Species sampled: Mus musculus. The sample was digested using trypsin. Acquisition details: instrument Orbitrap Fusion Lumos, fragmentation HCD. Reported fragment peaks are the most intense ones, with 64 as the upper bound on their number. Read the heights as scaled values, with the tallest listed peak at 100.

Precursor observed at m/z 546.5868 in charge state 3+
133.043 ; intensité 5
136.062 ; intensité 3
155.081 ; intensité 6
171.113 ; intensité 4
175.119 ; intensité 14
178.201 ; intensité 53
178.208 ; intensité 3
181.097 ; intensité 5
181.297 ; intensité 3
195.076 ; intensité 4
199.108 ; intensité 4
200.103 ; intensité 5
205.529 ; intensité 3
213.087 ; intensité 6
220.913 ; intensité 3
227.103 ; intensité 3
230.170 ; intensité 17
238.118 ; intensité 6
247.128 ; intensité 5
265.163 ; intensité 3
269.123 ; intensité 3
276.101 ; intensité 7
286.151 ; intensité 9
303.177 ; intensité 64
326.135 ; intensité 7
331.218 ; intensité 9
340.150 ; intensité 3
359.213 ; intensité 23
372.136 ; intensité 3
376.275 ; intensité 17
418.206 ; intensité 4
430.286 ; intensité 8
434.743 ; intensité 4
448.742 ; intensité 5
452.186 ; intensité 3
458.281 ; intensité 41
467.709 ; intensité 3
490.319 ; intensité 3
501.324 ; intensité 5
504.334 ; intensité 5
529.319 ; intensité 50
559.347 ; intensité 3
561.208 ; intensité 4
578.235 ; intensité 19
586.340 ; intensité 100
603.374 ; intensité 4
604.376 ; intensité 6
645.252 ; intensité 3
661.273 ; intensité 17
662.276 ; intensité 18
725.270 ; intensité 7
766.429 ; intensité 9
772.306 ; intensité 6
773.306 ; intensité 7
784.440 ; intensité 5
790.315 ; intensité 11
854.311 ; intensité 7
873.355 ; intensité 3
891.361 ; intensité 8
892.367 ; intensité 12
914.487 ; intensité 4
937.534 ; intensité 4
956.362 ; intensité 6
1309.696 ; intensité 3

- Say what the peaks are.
  175.119  y1
303.177  y2
418.206  y3
578.235  y4
725.270  y5
854.311  y6
359.213  b1
458.281  b2
529.319  b3
586.340  b4
784.440  b6
286.151  y2-NH3
561.208  y4-NH3
661.273  y5-CH4SO
790.315  y6-CH4SO
891.361  y7-CH4SO
766.429  b6-H2O
331.218  a1
430.286  a2
501.324  a3
155.081  int. GP
171.113  int. VA
181.097  int. PT-H2O
199.108  int. PT
133.043  Imm-C(cam)
230.170  whole tag

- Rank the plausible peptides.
  [+229.1629]-EVAGPTEM[+15.9949]C[+57.0215]DQR
P(correct): 0.99

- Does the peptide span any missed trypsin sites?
  No missed sites.